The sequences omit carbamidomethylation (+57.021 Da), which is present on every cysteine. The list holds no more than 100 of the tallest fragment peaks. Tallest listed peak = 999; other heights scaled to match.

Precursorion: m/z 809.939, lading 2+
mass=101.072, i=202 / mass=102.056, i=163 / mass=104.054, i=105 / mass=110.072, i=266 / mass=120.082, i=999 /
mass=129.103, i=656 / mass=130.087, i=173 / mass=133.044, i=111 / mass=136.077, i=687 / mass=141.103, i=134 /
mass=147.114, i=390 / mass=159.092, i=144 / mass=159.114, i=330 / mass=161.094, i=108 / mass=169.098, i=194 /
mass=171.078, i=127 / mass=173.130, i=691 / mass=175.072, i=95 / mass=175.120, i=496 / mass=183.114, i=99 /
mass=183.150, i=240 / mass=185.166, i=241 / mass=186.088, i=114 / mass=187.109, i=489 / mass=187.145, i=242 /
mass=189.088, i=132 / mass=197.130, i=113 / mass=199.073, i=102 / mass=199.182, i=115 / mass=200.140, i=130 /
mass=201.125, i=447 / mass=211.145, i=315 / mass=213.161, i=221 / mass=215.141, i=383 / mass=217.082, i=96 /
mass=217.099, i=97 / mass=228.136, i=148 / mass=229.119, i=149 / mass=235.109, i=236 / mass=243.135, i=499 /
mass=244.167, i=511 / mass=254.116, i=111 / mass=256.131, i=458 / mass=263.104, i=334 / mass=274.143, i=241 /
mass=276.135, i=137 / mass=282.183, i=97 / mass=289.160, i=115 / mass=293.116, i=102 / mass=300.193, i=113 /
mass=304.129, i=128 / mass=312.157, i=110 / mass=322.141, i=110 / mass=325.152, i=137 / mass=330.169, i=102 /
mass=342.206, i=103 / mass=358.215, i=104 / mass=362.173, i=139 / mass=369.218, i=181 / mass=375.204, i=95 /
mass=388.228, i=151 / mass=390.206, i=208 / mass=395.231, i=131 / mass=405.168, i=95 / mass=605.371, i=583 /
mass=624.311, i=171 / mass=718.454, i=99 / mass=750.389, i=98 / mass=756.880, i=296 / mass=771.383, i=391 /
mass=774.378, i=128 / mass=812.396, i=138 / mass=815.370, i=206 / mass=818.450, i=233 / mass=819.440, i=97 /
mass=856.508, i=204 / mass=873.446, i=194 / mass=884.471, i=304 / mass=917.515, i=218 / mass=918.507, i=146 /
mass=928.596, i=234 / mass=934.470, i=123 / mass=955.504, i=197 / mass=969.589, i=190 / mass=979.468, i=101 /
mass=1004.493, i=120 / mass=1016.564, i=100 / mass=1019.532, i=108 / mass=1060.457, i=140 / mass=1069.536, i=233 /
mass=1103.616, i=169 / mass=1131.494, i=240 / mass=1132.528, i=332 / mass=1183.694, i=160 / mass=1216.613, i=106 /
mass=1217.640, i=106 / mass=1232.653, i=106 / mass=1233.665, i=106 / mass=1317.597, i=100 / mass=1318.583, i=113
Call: SSVLESVVGQEFLPK, very strong
Formula: C73H119N17O24
Calculated mass: 1617.8614 Da
Explained intensity: 23%
Bond coverage: 8 of 14
From protein: dynamin GTPase (MGM1, Q5AFB7)
Protein positions: 234-248
Taxon: Candida albicans
Observed mass: 1617.863 Da
Stretches of unproven order: S6-V7, G9-L13
Peak labels:
101.072: imm(Q)
102.056: imm(E)
120.082: imm(F)
129.103: y1-H2O
130.087: y1-NH3
147.114: y1
175.072: b2
244.167: y2
256.131: b3-H2O
274.143: b3
369.218: b4-H2O
818.450: y7
917.515: y8
1103.616: y10
1232.653: y11
1233.665: y11 iso1
Probable co-eluting peptide: SVLSVANMGFFSSDR, charge 2, m/z 808.90; its peaks: y1 175.120, b2 187.109, b3 300.193, y7 815.370, y9 1060.457, y10 1131.494, y12 1317.597

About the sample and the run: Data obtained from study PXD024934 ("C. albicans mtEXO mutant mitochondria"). Organism(s): Candida albicans. The sample: material: isolated mitochondria; extract: FASP trypsin digest. Peptides were produced with trypsin as the protease. Instrument and fragmentation method: LTQ Orbitrap Elite, HCD.